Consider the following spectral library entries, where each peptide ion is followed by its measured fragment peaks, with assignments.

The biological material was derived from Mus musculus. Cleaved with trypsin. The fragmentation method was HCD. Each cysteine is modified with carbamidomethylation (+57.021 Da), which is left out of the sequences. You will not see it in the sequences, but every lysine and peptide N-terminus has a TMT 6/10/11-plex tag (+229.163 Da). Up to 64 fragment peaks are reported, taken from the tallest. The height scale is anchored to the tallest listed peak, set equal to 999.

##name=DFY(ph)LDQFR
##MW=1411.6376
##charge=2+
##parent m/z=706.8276
Mass,Int.,label
101.071,147,imm. Q
104.053,66,
110.071,150,
112.087,121,imm. R-NH3
115.087,124,
116.071,118,
120.081,906,imm. F
136.076,200,imm. Y
158.092,337,y1-NH3
173.150,68,
175.119,810,y1
175.156,97,
181.097,92,
188.159,72,
190.097,84,
216.041,302,imm. Y(ph)
230.170,630,cleaved tag
231.113,98,
248.180,318,
273.211,161,
276.166,72,
305.160,120,y2-NH3
322.186,185,y2
331.217,66,
341.089,95,
345.196,590,b1
376.275,143,
391.104,77,FY(ph) internal
407.695,92,
415.208,100,
432.233,100,y3-H2O
433.216,113,y3-NH3
450.245,999,y3
464.268,123,a2
474.303,80,
492.265,365,b2
530.235,127,
560.325,127,
565.273,71,y4
629.345,95,
647.355,271,
655.328,89,
657.839,124,parent-H3PO4(2+)
666.841,379,
717.331,75,
735.295,377,b3
766.429,130,
794.425,95,
814.387,186,
820.380,64,a4
848.382,137,b4
883.441,162,
963.405,549,b5
988.487,102,
1028.459,84,
1068.452,284,y7
1091.463,134,b6
1157.538,70,
1158.545,92,
1175.555,131,
1176.555,160,
1178.562,90,
1238.503,126,
1255.519,248,
//
ID confidence: 0.99